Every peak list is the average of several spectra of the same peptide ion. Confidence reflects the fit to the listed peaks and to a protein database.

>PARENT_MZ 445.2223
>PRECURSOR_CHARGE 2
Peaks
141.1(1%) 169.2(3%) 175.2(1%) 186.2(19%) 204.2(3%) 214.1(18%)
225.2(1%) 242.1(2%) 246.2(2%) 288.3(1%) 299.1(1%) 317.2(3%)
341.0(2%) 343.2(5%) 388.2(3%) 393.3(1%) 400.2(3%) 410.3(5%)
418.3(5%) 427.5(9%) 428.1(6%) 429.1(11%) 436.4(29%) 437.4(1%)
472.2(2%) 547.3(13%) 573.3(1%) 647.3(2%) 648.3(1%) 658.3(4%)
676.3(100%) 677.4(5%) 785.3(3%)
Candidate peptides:
  NVEETAAR - near certain
Modifications: none | Share of listed intensity explained: 80% | Backbone bonds with an ion: 7 of 7 | Source protein: Vigilin 1 (vgl1, O59810) | Location: 790-797
Assignments: 175.2 y1 | 246.2 y2 | 317.2 y3 | 418.3 y4 | 547.3 y5 | 676.3 y6 | 388.2 y7²⁺ | 214.1 b2 | 343.2 b3 | 472.2 b4 | 573.3 b5 | 400.2 y4-H2O | 658.3 y6-H2O | 186.2 a2 | 436.4 precursor-H2O²⁺ | 677.4 y6 13C

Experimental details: The sample was obtained from Schizosaccharomyces pombe. The data were collected using CID fragmentation. The fragment scans are low resolution (about ±0.5 m/z).